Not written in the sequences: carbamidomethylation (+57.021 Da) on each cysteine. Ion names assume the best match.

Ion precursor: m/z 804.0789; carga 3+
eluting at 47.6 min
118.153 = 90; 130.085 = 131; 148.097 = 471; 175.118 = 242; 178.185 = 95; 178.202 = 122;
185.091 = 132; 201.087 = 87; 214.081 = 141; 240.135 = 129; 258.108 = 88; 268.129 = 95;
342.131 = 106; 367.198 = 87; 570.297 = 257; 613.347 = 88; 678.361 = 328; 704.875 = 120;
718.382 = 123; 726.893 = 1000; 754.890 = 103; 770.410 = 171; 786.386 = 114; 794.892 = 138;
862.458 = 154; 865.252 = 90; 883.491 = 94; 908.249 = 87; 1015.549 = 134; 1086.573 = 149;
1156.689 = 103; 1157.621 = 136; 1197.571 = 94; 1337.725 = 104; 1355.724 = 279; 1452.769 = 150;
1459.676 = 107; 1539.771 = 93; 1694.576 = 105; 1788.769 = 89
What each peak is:
* 175.12 = y1 +R
* 570.30 = y6
* 1015.55 = y10
* 1086.57 = y11 +A
* 1157.62 = y12 +A
* 1355.72 = y14 +PT
* 678.36 = y14^2+
* 1452.77 = y15 +P
* 726.89 = y15^2+
* 770.41 = y16^2+ +S
* 862.46 = y18^2+ +SP
* 1337.73 = y14-H2O
* 718.38 = y15-NH3^2+
* 214.08 = b3-H2O
* 185.09 = internal SP
* 201.09 = internal AE
* 258.11 = internal AEG
* 367.20 = internal PPTA
Shortlist:
1) GSSVAEGVSPSPPTAATSK[Dimethyl]TPGPGSR (confidence 0.35)
Measured neutral mass: 2409.215 Da

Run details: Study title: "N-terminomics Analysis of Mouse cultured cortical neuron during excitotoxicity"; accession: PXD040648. The biological material was derived from Mus musculus. The sample: strain: C57BL/6; material: primary cortical neurons (embryonic, 7 days in vitro); medium: neurobasal medium with B27; extract: N-terminal peptide enrichment (TAILS); fraction: fraction 1. Proteins were subjected to digestion with trypsin. Fragmentation: HCD; instrument: LTQ Orbitrap.